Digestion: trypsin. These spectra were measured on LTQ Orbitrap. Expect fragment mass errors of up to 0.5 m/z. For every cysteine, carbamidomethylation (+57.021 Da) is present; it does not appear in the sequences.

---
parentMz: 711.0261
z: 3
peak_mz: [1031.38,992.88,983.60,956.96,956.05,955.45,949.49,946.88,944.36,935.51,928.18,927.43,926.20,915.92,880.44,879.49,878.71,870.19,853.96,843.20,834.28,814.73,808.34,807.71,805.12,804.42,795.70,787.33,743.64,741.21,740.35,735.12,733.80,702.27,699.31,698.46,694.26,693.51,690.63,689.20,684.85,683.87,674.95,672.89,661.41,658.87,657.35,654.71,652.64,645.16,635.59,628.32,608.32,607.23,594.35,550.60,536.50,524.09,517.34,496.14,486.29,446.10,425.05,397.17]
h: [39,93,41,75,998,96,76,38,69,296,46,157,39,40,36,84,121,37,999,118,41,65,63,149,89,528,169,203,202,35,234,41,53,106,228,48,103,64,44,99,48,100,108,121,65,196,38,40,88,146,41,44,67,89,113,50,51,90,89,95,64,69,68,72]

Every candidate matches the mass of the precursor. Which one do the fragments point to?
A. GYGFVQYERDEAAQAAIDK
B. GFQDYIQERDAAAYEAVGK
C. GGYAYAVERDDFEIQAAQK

A (GYGFVQYERDEAAQAAIDK).

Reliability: 0.99
Fragment ions: 425.05 = b4+, 517.34 = y5+, 524.09 = b5+, 594.35 = y11++, 628.32 = y6-NH3+, 645.16 = y6+, 658.87 = y12++, 672.89 = b11++, 698.46 = y7-H2O+, 699.31 = y7-NH3+ or b12-H2O++, 740.35 = y13++, 787.33 = y8+ or a7+, 804.42 = y14++, 853.96 = y15++, 927.43 = y16++ or b8-NH3+, 935.51 = b17++, 944.36 = b8+, 956.05 = y17++, 992.88 = b18++, 1031.38 = y10+